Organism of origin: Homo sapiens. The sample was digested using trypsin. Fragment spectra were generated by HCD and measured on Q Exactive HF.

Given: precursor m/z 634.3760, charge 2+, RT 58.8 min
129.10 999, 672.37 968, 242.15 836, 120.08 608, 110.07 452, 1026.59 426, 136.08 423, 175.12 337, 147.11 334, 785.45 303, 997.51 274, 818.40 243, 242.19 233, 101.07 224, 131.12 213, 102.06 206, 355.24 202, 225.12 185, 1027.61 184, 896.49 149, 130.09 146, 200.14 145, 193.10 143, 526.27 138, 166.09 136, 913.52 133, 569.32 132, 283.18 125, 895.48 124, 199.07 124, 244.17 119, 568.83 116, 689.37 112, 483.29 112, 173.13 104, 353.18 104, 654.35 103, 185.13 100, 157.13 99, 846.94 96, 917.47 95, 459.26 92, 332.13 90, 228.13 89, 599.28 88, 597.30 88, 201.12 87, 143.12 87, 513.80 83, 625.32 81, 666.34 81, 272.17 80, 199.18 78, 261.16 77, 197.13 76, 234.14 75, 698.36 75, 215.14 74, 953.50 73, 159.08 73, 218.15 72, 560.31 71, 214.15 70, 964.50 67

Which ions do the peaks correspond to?
imm Q = 101.07, y1-H2O = 129.10, y1-NH3 = 130.09, y1 = 147.11, a2 = 214.15, b2-NH3 = 225.12, b2 = 242.15, int. PGK = 283.18, b3 = 355.24, b4 = 483.29, y9++ = 513.80, int. PGKQD = 526.27, y10-H2O++ = 568.83, y10-NH3++ = 569.32, y6 = 672.37, y7 = 785.45, y8-NH3 = 896.49, y8 = 913.52, y9 = 1026.59

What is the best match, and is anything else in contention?
IQLQLPGKQDK
Chance of being right: 0.99
Other candidates: none found

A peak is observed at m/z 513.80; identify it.
Identity of m/z 513.80: y9++ - the last 9 residues (LQLPGKQDK), charge 2+.